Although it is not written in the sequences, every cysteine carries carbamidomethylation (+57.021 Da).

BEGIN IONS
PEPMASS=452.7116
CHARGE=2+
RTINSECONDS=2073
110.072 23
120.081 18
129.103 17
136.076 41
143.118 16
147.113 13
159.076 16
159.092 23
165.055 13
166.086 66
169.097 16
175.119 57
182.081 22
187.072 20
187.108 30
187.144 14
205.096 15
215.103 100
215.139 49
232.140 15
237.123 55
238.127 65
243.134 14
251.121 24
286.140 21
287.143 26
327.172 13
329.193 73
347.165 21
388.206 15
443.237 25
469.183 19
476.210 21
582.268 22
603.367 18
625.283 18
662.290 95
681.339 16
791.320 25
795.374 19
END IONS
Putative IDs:
* LEWEGDR (99%)
Precursor error: +0.0 ppm
Share of listed intensity explained: 24%
Source protein: Molybdopterin molybdenumtransferase (Moth_2136, Q2RGL1)
Position in protein: 352-358
Residues whose order the peaks leave open: L1-E2, G5-D6
Marked peaks:
W immonium: 159.092
y1+: 175.119
a2+: 215.139
b2+: 243.134
y3+: 347.165
y4+: 476.210
y5+: 662.290

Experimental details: This sample is of Moorella thermoacetica ATCC 39073 origin. Proteins were proteolysed with trypsin. MS/MS on Orbitrap Fusion Lumos, fragmentation by HCD.